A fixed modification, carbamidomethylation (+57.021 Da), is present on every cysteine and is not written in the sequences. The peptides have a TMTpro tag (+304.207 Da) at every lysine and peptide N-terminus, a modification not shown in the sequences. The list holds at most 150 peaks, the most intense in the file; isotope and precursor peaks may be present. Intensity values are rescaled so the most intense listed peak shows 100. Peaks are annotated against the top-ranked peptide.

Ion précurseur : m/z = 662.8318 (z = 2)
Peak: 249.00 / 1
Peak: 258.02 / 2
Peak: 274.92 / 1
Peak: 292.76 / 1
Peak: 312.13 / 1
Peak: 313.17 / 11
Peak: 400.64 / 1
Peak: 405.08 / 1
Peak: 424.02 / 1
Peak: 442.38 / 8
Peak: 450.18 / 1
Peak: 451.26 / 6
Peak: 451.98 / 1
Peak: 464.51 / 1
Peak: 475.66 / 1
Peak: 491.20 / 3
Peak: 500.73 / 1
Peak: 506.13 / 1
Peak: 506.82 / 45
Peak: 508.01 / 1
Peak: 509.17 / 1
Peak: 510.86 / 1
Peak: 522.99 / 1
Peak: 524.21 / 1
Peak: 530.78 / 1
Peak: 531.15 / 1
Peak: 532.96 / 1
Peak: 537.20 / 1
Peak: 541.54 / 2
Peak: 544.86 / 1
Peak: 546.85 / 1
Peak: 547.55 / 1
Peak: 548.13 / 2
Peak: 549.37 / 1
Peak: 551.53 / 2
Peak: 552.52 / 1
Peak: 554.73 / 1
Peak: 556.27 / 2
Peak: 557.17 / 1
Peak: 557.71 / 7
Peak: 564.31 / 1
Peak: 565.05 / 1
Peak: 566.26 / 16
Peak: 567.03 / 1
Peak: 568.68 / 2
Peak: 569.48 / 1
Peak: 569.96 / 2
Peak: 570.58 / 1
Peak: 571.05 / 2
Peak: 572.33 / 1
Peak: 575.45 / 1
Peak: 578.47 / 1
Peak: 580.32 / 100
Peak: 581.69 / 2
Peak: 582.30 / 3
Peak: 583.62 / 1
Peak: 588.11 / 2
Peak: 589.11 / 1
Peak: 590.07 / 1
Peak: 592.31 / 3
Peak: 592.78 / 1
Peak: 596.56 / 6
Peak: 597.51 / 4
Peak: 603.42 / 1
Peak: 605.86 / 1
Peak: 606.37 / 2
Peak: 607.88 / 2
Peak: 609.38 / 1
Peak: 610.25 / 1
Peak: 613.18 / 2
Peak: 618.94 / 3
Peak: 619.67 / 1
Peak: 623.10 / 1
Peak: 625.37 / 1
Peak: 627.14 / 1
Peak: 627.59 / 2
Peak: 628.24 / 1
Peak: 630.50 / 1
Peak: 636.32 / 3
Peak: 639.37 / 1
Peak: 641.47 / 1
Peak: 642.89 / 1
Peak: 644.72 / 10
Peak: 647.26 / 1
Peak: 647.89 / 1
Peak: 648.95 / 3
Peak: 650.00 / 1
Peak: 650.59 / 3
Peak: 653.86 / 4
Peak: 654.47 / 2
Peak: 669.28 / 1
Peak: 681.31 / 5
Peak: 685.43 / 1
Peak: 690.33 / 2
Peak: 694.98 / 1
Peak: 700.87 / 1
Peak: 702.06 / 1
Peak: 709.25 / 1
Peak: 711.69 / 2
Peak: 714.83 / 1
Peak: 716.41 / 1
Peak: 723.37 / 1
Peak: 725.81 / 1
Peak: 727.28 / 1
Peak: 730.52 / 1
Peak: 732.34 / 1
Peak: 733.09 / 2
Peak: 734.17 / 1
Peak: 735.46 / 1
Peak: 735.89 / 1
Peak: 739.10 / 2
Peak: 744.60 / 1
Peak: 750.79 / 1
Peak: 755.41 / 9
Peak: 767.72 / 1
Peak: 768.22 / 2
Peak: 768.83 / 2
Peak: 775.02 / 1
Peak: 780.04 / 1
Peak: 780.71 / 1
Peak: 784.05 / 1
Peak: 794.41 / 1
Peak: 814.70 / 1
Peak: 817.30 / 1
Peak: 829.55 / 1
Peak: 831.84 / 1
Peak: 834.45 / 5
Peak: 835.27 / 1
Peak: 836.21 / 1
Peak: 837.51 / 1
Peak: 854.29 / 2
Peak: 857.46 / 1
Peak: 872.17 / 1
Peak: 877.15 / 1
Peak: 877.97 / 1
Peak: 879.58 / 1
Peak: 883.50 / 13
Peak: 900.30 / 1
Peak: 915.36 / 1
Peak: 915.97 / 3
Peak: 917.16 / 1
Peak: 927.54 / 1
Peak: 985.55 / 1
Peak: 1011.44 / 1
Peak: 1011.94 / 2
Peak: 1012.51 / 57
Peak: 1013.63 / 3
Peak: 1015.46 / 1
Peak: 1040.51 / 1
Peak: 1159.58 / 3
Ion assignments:
313.17 → y2
442.38 → y3
491.20 → b1
592.31 → b2
653.86 → parent-H2O^2+
755.41 → b3
834.45 → y6
835.27 → y6 iso1
883.50 → b4
1012.51 → b5
1013.63 → b5 iso1
1159.58 → b6
Match: WTYQEFF (very high)
Modified residues: only the fixed ones | Chemical formula: C60[13C]7H86N10[15N]2O16 | Calculated mass: 1323.6460 Da | Bonds covered: 6 of 6 | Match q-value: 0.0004 | Protein's organism: Mus musculus | Observed mass: 1323.649 Da

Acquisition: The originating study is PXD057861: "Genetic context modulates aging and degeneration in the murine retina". Species of origin: Mus musculus. Conditions of this sample: material: retina; mixed conditions: nine mouse strains at 4, 12 and 18 months, both sexes, plus pooled carrier channel. The protease here was trypsin. Instrument: Orbitrap Eclipse; fragmentation: CID. Fragment masses are of low resolution, good to about 0.5 m/z.